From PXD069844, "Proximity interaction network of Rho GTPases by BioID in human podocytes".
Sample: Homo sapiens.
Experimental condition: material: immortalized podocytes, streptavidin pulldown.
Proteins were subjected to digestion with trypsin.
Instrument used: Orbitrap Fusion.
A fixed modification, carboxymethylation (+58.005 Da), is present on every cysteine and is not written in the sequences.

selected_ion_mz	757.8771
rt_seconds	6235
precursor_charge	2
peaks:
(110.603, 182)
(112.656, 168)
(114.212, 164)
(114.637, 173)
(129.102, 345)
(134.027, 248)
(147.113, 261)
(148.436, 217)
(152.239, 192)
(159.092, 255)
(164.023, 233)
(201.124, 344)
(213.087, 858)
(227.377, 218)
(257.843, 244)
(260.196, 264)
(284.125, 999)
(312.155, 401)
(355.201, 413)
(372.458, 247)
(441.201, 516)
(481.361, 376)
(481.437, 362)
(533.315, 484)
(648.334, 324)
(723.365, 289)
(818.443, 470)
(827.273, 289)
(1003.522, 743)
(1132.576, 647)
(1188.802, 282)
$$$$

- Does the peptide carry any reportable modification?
  Nope.

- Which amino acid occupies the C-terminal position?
  Residue: lysine (K).

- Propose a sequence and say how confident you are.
  APDVEGQGLDWSLK (very high, 99%)

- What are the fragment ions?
  y1-H2O = 129.102; y1 = 147.113; immonium W = 159.092; y2 = 260.196; b3 = 284.125; int PDV = 312.155; int PDVE = 441.201; y4 = 533.315; y5 = 648.334; y7 = 818.443; y9 = 1003.522; y10 = 1132.576

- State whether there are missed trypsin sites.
  None were missed.